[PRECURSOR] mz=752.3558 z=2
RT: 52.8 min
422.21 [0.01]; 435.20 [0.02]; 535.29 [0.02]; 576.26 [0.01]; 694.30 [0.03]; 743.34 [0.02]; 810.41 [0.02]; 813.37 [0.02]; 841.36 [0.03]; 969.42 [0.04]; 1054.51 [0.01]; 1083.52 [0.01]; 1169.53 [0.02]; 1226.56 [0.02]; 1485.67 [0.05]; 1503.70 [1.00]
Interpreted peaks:
422.21  y4
535.29  y5 +L
810.41  y7 +FQ
435.20  b3 +RYD
694.30  b5 +C[Carbamidomethyl]V
841.36  b6 +F
969.42  b7 +Q
1169.53  b9 +LS
1226.56  b10 +G
576.26  b9-H2O(2+)
813.37  a6
1503.70  parent
Top candidate: RYDC[Carbamidomethyl]VFQLSGMK (99%)
Molecular formula: C65H102N18O19S2; Theoretical neutral mass: 1502.7010 Da; Precursor mass error: -2.6 ppm; Cleavages seen: 7 of 11

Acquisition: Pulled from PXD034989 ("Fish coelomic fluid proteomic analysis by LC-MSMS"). The sample was digested using trypsin. MS/MS acquired on timsTOF Pro.